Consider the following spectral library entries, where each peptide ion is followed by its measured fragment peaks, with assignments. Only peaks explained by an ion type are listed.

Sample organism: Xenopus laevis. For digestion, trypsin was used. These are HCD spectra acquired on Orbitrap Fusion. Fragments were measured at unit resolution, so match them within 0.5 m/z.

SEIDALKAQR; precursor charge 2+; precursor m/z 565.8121
175.1	255	y1
189.0	452	a2
217.1	647	b2
303.1	130	y2
343.6	308	y6²⁺
374.2	280	y3
401.1	272	y7²⁺
457.7	512	y8²⁺
502.2	487	y4
516.4	149	b5
615.4	371	y5
616.2	128	y5 isotope
686.3	388	y6
687.3	175	y6 isotope
801.4	999	y7
802.4	558	y7 isotope
914.5	480	y8
915.5	242	y8 isotope
Chance of being right: 99%

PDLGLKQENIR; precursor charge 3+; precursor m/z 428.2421
175.1	355	y1
185.0	391	a2
213.0	631	b2
288.1	109	y2
321.3	157	y5-H2O²⁺
383.2	129	b4
394.4	376	y6²⁺
402.2	342	y3
479.4	363	y8²⁺
531.2	676	y4
532.2	247	y4 isotope
535.9	287	y9²⁺
593.5	233	y10²⁺
642.3	317	y5-NH3
643.3	109	y5-NH3 isotope
659.3	999	y5
660.2	537	y5 isotope
770.3	83	y6-NH3
787.3	498	y6
788.3	238	y6 isotope
900.4	75	y7
957.4	237	y8
958.4	181	y8 isotope
Chance of being right: 99%